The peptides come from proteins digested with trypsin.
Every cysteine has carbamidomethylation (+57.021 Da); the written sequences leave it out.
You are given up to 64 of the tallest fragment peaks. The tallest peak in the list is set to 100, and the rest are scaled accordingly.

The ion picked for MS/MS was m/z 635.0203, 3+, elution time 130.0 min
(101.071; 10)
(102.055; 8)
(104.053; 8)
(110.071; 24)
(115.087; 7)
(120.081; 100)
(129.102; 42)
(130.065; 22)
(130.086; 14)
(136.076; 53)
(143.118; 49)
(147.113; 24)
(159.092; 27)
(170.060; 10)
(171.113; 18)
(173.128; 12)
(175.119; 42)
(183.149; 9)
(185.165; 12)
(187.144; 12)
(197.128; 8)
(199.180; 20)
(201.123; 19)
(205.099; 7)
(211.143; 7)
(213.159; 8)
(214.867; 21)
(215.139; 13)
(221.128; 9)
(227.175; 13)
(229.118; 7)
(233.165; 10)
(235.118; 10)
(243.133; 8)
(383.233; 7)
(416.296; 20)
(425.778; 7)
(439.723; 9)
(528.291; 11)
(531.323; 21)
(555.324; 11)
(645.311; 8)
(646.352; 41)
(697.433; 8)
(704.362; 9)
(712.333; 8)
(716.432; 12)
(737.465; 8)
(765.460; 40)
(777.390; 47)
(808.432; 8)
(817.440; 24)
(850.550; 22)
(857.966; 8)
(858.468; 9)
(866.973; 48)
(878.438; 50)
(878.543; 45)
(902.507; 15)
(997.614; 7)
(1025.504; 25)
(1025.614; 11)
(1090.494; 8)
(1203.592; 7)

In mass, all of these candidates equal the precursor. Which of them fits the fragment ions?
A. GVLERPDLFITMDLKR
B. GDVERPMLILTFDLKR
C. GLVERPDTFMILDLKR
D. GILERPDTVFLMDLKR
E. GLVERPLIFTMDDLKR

Answer E: GLVERPLIFTMDDLKR.

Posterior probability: 0.99
Fragment matches:
102.055: imm E
104.053: imm M
120.081: imm F
143.118: a2
171.113: b2
175.119: y1
183.149: int(PL-28)
185.165: int(LV-28)
199.180: int(LI-28)
201.123: int(VE-28)
211.143: int(PL)
213.159: int(LV)
227.175: int(LI)
229.118: int(VE)
383.233: b7^2+
416.296: y3
439.723: y7^2+
531.323: y4
555.324: b5
646.352: y5
737.465: a7
765.460: b7
777.390: y6
808.432: y13-18^2+
817.440: y13^2+
850.550: a8
857.966: y14-18^2+
858.468: y14-18^2+ 13C
866.973: y14^2+
878.438: y7
878.543: b8
997.614: a9
1025.504: y8
1025.614: b9